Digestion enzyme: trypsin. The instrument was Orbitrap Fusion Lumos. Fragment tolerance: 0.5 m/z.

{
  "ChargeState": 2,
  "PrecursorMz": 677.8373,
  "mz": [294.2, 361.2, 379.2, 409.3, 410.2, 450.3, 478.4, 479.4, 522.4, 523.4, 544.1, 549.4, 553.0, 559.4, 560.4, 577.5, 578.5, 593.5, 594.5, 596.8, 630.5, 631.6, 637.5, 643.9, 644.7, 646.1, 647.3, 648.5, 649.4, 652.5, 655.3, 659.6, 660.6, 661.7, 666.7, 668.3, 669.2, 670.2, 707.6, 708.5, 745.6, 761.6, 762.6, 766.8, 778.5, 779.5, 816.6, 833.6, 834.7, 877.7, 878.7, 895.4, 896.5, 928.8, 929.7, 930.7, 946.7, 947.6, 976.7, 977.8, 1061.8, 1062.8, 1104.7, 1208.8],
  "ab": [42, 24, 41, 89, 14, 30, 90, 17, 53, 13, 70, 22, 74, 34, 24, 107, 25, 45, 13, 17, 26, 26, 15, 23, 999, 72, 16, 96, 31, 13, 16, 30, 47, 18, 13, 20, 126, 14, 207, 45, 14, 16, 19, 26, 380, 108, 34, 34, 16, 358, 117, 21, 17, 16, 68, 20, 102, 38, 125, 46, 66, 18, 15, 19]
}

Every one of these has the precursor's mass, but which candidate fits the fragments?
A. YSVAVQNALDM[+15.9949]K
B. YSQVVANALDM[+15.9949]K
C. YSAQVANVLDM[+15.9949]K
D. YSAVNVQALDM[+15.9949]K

B; YSQVVANALDM[+15.9949]K.

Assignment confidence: 0.99
Fragment assignments:
mz,ion
294.2,y2
361.2,b3-H2O
379.2,b3
409.3,y3
410.2,y3 isotope
450.3,a4
478.4,b4
479.4,b4 isotope
522.4,y4
523.4,y4 isotope
549.4,a5
553.0,y10++
559.4,b5-H2O
577.5,b5
578.5,b5 isotope
593.5,y5
594.5,y5 isotope
630.5,b6-H2O
631.6,b6-NH3
648.5,b6
649.4,b6 isotope
669.2,precursor-H2O++
707.6,y6
708.5,y6 isotope
762.6,b7
778.5,y7
779.5,y7 isotope
816.6,b8-NH3
833.6,b8
834.7,b8 isotope
877.7,y8
878.7,y8 isotope
929.7,b9-NH3
930.7,b9-NH3 isotope
946.7,b9
947.6,b9 isotope
976.7,y9
977.8,y9 isotope
1061.8,b10
1062.8,b10 isotope